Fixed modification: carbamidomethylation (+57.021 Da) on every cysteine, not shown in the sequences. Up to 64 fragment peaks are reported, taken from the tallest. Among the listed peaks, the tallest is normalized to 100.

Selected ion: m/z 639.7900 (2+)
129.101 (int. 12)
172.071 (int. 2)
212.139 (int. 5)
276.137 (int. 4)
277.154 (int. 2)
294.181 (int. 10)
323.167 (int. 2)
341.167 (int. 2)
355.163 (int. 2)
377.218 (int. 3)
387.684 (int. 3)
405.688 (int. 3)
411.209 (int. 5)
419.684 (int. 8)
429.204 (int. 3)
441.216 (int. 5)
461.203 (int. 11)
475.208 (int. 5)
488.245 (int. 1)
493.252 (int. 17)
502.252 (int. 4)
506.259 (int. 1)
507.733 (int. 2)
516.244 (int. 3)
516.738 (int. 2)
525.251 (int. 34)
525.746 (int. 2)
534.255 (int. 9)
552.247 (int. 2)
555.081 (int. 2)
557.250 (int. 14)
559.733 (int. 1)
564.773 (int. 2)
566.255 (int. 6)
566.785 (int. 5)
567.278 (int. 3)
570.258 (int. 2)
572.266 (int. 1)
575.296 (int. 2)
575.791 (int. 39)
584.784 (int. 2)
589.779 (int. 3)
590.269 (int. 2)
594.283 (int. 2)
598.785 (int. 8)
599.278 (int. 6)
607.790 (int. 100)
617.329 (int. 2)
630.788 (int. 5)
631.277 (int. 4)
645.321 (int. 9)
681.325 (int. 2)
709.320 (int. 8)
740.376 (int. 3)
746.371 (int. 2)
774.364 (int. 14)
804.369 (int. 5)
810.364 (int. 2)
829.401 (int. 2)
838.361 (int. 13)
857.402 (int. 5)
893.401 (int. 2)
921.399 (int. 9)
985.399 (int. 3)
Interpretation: GNM[+15.9949]RPHEM[+15.9949]KF
Estimated probability: 99%
PTMs: oxidation on M3 and oxidation on M8
Formula: C53H83N17O16S2
Calculated monoisotopic mass: 1277.5645 Da
Precursor mass error: +0.7 ppm
Explained intensity: 53%
Bond coverage: 7 of 9
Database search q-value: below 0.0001
Taxon: Toxoplasma gondii
Measured neutral mass: 1277.565 Da
Peak assignments: y2 at 294.181; y3 at 441.216; y4 at 570.258; y6 at 804.369; b2 at 172.071; b4 at 475.208; b5 at 572.266; b6 at 709.320; b6^2+ at 355.163; b7 at 838.361; b7^2+ at 419.684; b8 at 985.399; b9^2+ at 557.250; y2-NH3 at 277.154; y3-CH4SO at 377.218; y4-CH4SO at 506.259; y4-H2O at 552.247; y6-CH4SO at 740.376; b4-CH4SO at 411.209; b6-CH4SO at 645.321; b7-CH4SO at 774.364; b8-CH4SO at 921.399; a6 at 681.325; a7 at 810.364; p-CH4SO^2+ at 607.790; p-H2O^2+ at 630.788; p-NH3^2+ at 631.277

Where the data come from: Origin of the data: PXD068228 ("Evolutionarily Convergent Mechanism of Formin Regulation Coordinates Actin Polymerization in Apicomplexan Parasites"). Biological source: Toxoplasma gondii ME49. Conditions of this sample: strain: ME49; extract: in-gel tryptic digest. The digest was prepared with trypsin. Mass spectrometer used: Orbitrap Eclipse.